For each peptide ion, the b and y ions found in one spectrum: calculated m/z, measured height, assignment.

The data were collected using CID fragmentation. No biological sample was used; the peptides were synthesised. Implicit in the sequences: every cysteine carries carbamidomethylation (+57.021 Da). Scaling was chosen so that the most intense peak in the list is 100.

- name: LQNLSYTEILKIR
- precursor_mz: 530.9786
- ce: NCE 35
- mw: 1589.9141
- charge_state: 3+
242.15(13) b2
356.19(3) b3
416.30(2) y3
436.78(2) y7++
469.28(3) b4
518.31(2) y8++
556.31(14) b5
561.83(19) y9++
618.37(8) y10++
675.39(100) y11++
739.42(10) y12++
$$$$

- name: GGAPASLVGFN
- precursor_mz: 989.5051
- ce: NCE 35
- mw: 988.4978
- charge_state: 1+
354.18(3) b5
436.22(4) y4
441.21(2) b6
549.30(3) y5
554.29(14) b7
636.34(11) y6
653.36(54) b8
710.38(21) b9
804.43(53) y8
857.45(100) b10
875.46(8) y9
$$$$

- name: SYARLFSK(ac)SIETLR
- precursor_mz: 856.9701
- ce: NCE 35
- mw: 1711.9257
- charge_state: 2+
251.10(3) b2
288.20(5) y2
322.14(5) b3
389.25(43) y3
413.22(3) b7++
444.76(1) y7++
478.24(26) b4
488.28(2) y8++
498.27(2) b8++
518.29(18) y4
541.79(4) b9++
561.81(2) y9++
591.32(8) b5
598.33(3) b10++
618.35(2) y10++
631.38(14) y5
662.85(3) b11++
696.40(11) y11++
713.37(4) b12++
718.41(42) y6
731.92(12) y12++
738.39(23) b6
769.91(2) b13++
813.45(9) y13++
825.43(30) b7
888.51(33) y7
975.55(81) y8
995.53(36) b8
1082.56(28) b9
1122.62(98) y9
1195.65(36) b10
1235.70(83) y10
1324.69(100) b11
1391.80(1) y11
1425.74(17) b12
1538.82(43) b13
$$$$

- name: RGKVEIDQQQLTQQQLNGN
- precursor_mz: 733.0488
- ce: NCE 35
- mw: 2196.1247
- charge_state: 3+
285.67(3) b5++
304.13(5) y3
342.22(5) b3
399.73(10) b7++
417.21(4) y4
441.29(2) b4
463.76(7) b8++
527.79(23) b9++
545.27(9) y5
570.34(3) b5
591.81(25) b10++
648.36(54) b11++
673.33(15) y6
683.42(14) b6
698.88(42) b12++
762.91(52) b13++
798.45(3) b7
801.38(15) y7
826.94(56) b14++
890.97(79) b15++
902.43(29) y8
926.51(1) b8
947.51(100) b16++
1004.53(66) b17++
1015.52(12) y9
1033.04(34) b18++
1054.56(1) b9
1143.58(7) y10
1271.63(2) y11
1399.69(1) y12
1514.72(1) y13
$$$$

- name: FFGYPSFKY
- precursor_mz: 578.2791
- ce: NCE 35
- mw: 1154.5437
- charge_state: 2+
182.08(6) y1
295.14(45) b2
310.18(8) y2
321.17(1) y5++
352.17(20) b3
457.24(2) y3
504.74(7) y8++
515.23(44) b4
544.28(7) y4
612.28(2) b5
641.33(100) y5
699.31(1) b6
804.39(4) y6
846.38(5) b7
861.41(65) y7
974.48(5) b8
1008.48(1) y8
$$$$

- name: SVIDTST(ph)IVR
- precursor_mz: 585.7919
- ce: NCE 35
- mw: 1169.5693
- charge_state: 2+
175.12(12) y1
187.11(14) b2
274.19(16) y2
300.19(22) b3
328.16(3) y5++
378.69(2) y6++
387.27(6) y3
415.22(10) b4
436.20(2) y7++
492.74(100) y8++
516.27(12) b5
542.28(9) y9++
568.29(56) y4
603.30(2) b6
655.32(15) y5
756.37(21) y6
784.31(3) b7
871.39(42) y7
897.40(5) b8
984.48(40) y8
996.46(14) b9
$$$$

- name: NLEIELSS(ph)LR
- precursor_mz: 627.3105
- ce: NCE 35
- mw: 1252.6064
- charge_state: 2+
228.13(15) b2
288.20(6) y2
357.18(18) b3
392.68(4) y6++
449.23(3) y7++
455.20(17) y3
470.26(15) b4
542.23(26) y4
570.29(21) y9++
599.30(100) b5
655.32(13) y5
712.39(12) b6
784.36(21) y6
799.42(10) b7
897.44(25) y7
966.42(1) b8
1026.49(18) y8
1079.50(3) b9
$$$$

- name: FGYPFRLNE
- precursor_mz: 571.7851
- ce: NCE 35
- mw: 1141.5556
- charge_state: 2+
205.10(4) b2
262.10(3) y2
368.16(29) b3
375.19(2) y3
388.21(15) y6++
441.24(2) b7++
465.21(2) b4
469.74(33) y7++
498.25(10) y8++
531.29(5) y4
612.28(3) b5
678.36(4) y5
768.38(4) b6
775.41(100) y6
881.47(7) b7
938.47(3) y7
995.51(6) b8
$$$$

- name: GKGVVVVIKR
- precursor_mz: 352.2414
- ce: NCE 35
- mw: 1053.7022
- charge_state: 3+
171.61(2) b4++
175.12(6) y1
186.12(13) b2
208.65(3) y3++
243.15(2) b3
258.19(8) y4++
270.68(1) b6++
303.21(10) y2
307.72(11) y5++
320.21(2) b7++
342.21(6) b4
357.26(9) y6++
406.79(4) y7++
416.30(23) y3
435.30(100) y8++
441.28(9) b5
515.37(18) y4
540.35(9) b6
614.43(8) y5
639.42(3) b7
713.50(3) y6
$$$$

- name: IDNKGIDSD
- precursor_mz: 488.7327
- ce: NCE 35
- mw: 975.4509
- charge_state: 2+
221.08(40) y2
229.12(37) b2
317.66(30) y6++
336.10(41) y3
343.16(6) b3
378.70(8) b7++
422.21(39) b8++
432.19(4) y8++
449.19(4) y4
471.26(38) b4
506.21(13) y5
528.28(6) b5
634.30(10) y6
641.36(100) b6
748.35(97) y7
756.39(65) b7
843.42(17) b8
863.37(48) y8
$$$$

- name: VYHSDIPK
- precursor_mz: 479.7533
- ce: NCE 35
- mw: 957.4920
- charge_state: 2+
147.11(2) y1
236.64(1) y4++
244.17(17) y2
263.14(12) b2
301.63(2) b5++
348.69(100) y6++
357.25(23) y3
358.17(3) b6++
400.20(18) b3
406.70(3) b7++
430.22(28) y7++
472.28(10) y4
487.23(1) b4
559.31(24) y5
602.26(20) b5
696.37(42) y6
715.34(17) b6
812.39(4) b7
859.43(2) y7
$$$$